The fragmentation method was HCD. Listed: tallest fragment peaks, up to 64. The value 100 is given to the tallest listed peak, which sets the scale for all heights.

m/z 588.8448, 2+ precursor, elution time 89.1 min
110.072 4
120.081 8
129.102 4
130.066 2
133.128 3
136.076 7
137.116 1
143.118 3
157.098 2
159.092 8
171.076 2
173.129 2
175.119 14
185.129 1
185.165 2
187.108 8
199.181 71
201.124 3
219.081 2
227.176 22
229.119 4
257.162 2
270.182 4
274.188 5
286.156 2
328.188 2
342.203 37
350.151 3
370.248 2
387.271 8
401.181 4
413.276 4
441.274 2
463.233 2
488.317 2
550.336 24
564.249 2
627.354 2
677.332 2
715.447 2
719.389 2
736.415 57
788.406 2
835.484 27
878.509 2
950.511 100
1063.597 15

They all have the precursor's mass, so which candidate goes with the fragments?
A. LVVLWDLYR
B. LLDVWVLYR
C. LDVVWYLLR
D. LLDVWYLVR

Select D (LLDVWYLVR). Matches (b and y ions) = 2 for A, 10 for B, 4 for C and 12 for D.

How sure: 99%
Fragment matches:
- immonium Y, 136.076
- immonium W, 159.092
- y1, 175.119
- a2, 199.181
- internal-LD-CO, 201.124
- b2, 227.176
- internal-LD, 229.119
- y2-NH3, 257.162
- y2, 274.188
- internal-VW, 286.156
- internal-LDV, 328.188
- b3, 342.203
- internal-WY, 350.151
- y3-NH3, 370.248
- y3, 387.271
- internal-DVW, 401.181
- a4, 413.276
- b4, 441.274
- internal-WYL, 463.233
- y4, 550.336
- internal-DVWY, 564.249
- b5, 627.354
- y5-NH3, 719.389
- y5, 736.415
- y6, 835.484
- y7, 950.511
- y8, 1063.597